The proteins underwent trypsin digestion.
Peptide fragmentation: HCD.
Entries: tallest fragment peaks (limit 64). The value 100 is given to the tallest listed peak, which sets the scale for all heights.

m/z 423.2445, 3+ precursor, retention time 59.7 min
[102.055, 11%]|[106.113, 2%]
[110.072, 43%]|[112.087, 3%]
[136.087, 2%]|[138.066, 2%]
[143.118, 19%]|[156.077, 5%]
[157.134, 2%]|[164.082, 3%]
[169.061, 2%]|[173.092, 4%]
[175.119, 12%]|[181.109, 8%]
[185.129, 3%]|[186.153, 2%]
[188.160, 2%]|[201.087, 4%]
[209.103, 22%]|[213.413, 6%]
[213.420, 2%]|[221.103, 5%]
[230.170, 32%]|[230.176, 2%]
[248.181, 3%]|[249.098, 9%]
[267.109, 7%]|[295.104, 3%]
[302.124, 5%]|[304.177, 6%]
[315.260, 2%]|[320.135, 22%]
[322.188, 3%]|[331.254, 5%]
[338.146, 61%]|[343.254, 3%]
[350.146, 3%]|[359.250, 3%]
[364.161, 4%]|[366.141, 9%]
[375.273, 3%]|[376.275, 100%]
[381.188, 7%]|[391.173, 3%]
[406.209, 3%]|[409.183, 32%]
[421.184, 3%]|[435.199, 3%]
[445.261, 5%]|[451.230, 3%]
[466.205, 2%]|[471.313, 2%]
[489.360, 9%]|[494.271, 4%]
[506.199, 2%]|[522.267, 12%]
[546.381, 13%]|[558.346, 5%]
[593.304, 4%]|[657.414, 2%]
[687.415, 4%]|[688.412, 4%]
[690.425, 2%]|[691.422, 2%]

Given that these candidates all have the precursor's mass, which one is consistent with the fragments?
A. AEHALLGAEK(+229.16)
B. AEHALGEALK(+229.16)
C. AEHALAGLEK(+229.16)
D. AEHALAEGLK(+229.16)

AEHALAEGLK(+229.16), candidate D. b and y ions that find a matching peak: 5 for A, 6 for B, 6 for C and 8 for D.

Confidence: 99%
Annotated peaks: y1 = 376.275 | y2 = 489.360 | y3 = 546.381 | b2 = 201.087 | b3 = 338.146 | b4 = 409.183 | b5 = 522.267 | b6 = 593.304 | y1-NH3 = 359.250 | y4-H2O = 657.414 | b3-H2O = 320.135 | b4-H2O = 391.173 | a2 = 173.092 | a4 = 381.188 | a5 = 494.271 | int. AL-CO = 157.134 | int. HA-CO = 181.109 | int. AL = 185.129 | int. HA = 209.103 | int. EH-H2O = 249.098 | int. EH = 267.109 | int. HAL = 322.188 | int. EHAL = 451.230 | imm E = 102.055 | imm H = 110.072 | intact tag = 230.170